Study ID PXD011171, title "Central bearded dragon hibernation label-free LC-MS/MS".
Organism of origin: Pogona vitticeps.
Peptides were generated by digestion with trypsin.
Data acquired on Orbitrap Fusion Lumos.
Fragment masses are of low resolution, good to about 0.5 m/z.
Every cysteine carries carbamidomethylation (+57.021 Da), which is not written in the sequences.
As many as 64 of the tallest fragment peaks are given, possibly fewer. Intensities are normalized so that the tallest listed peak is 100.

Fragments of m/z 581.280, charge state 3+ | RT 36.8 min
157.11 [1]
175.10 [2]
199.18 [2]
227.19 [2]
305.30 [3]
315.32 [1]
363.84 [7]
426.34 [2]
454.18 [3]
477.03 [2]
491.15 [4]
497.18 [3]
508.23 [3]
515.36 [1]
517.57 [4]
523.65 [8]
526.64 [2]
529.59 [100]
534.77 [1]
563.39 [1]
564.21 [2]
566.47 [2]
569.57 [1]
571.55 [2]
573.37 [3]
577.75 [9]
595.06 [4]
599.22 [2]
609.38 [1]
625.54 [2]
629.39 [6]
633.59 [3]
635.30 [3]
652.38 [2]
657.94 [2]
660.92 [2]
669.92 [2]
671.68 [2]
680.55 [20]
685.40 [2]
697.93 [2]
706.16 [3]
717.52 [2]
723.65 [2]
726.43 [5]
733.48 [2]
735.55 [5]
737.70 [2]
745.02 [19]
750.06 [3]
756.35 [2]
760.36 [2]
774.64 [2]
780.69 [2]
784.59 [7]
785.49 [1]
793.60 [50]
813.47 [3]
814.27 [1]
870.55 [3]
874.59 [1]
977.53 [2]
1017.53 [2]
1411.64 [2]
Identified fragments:
y1: 175.10
y4(2+): 305.30
y11(3+): 454.18
y12(3+): 497.18
y8(2+): 526.64
y13(3+): 529.59
y9(2+): 595.06
y11(2+): 680.55
y12(2+): 745.02
y13(2+): 793.60
Peptide: GVPEGNHAELEYRDR (99%)
Modified residues: none
Theoretical neutral mass: 1740.8180 Da
Explained intensity: 60%
Bonds covered: 7 of 14
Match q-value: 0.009
Protein match: ADP-ribosylhydrolase ARH1-like isoform X1 (LOC110078575, A0A6J0TQX5)
Location: 330-344
Neutral mass: 1740.818 Da